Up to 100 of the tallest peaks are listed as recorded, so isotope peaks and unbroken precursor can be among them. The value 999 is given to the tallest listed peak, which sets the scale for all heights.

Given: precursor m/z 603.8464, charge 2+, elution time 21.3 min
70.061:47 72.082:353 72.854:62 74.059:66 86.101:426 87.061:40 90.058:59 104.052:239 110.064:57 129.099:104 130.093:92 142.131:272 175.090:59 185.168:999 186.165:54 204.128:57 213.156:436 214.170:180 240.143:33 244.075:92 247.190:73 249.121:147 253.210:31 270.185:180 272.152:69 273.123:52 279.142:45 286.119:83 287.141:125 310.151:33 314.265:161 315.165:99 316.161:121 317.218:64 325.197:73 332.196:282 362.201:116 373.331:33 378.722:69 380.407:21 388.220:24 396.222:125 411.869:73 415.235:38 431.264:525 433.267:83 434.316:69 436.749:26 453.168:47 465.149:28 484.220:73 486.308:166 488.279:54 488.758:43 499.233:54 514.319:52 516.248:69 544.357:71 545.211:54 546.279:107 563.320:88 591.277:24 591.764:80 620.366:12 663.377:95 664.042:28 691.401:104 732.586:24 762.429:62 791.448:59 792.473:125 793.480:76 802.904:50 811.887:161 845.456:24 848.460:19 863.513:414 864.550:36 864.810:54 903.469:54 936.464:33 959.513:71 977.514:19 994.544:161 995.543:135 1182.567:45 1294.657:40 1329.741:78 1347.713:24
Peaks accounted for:
72.082 → imm(V)
74.059 → imm(T)
104.052 → imm(M)
185.168 → a2
204.128 → y2
213.156 → b2
249.121 → internal TF
315.165 → y3-NH3
332.196 → y3
388.220 → y7-NH3 2+
415.235 → b4
431.264 → y4
488.758 → y9-H2O 2+
544.357 → y5
663.377 → b6
691.401 → y6
792.473 → y7
793.480 → y7 M+1
845.456 → y8-H2O
863.513 → y8
977.514 → y9-NH3
994.544 → y9
995.543 → y9 M+1
Peptide: LVMATFLVQGK
P(correct): 0.99
Modifications: none
Elemental formula: C56H95N13O14S
Theoretical neutral mass: 1205.6842 Da
Mass error: -4.9 ppm
Intensity explained: 47%
Cleavages seen: 8 of 10
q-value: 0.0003
Protein match: Cilia- and flagella-associated protein 251-like isoform X1 (LOC113218548, A0A7M7MT41)
Protein positions: 425-435
Protein's organism: Apis mellifera
Measured neutral mass: 1205.678 Da
Order taken from the database: L1-V2, G10-K11

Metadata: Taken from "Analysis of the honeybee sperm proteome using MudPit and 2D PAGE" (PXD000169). Species: Apis mellifera. Recorded for this sample: material: sperm; time: adult male, 2-3 weeks after emergence; method: MudPIT, strong cation exchange then C18, Agilent QTOF. Protein cleavage by trypsin.